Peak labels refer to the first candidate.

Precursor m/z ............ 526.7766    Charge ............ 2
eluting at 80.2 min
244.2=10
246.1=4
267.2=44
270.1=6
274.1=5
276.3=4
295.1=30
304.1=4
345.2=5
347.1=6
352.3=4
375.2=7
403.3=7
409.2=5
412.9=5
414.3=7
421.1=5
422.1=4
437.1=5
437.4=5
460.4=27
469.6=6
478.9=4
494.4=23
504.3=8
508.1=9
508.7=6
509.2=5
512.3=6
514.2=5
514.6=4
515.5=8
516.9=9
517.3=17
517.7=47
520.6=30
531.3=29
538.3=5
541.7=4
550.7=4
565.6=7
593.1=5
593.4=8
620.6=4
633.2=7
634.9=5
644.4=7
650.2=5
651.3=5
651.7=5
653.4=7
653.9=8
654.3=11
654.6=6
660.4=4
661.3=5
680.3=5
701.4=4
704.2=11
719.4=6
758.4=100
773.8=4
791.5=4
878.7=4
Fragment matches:
304.1 → y2 +ER
403.3 → y3 +V
460.4 → y4 +G
531.3 → y5 +A
644.4 → y6 +L
701.4 → y7 +G
758.4 → y8 +G
295.1 → b2 +FF
352.3 → b3 +G
409.2 → b4 +G
593.4 → b6 +LA
504.3 → b5-H2O
267.2 → a2
494.4 → a5
517.7 → p-H2O(2+)
Hits:
  FFGGLAGVER [very high, 99%]
Theoretical neutral mass: 1051.5451 Da
Matched intensity: 52%
Bond coverage: 7 of 9
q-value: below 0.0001
Protein match: Methyltransferase type 11 domain-containing protein (AB1Y20_006871, A0AB34J132)
Protein's organism: Prymnesium parvum
Measured neutral mass: 1051.539 Da
Order not fixed by the main ion series: E9-R10

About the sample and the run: Taxonomy: Prymnesium parvum. Experimental condition: strain: 12B1; material: lyophilized cell pellet; extract: tryptic peptides (urea/SDS lysate). Proteins were proteolysed with trypsin. Setup: Orbitrap Fusion, CID. Fragment m/z values are accurate only to about 0.5.